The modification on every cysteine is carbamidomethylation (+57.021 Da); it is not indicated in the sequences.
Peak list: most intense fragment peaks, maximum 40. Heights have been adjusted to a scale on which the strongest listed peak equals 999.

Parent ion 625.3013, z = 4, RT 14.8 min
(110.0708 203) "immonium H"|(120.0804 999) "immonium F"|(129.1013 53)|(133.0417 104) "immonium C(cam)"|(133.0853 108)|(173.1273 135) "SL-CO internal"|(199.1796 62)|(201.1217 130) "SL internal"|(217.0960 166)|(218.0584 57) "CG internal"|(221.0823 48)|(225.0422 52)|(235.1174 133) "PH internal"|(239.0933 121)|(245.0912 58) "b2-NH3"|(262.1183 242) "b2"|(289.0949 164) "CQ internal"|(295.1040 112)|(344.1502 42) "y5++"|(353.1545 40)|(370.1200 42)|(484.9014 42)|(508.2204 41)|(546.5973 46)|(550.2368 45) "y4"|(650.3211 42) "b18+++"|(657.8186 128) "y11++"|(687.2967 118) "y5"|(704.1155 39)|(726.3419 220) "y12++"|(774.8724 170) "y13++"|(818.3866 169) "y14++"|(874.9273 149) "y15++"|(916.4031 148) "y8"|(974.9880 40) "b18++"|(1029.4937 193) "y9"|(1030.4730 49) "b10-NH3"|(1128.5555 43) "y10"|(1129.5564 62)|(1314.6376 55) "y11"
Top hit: FNCGASLISPHWVLSAAHCQSR (confidence 0.99)
Modifications: only the fixed ones
Formula: C108H164N34O31S2
Theoretical neutral mass: 2497.1743 Da
Explained intensity: 79%
Organism: Homo sapiens
Measured neutral mass: 2497.176 Da

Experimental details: Organism(s): Homo sapiens. Development of a multiplex selected reaction monitoring assay for 15 human tissue kallikreins using synthetic heavy-labeled peptides. Performance was tested on several mass spectrometers and on seminal plasma, sweat and cervico-vaginal fluid. Digestion: trypsin. Fragment ions were generated by HCD.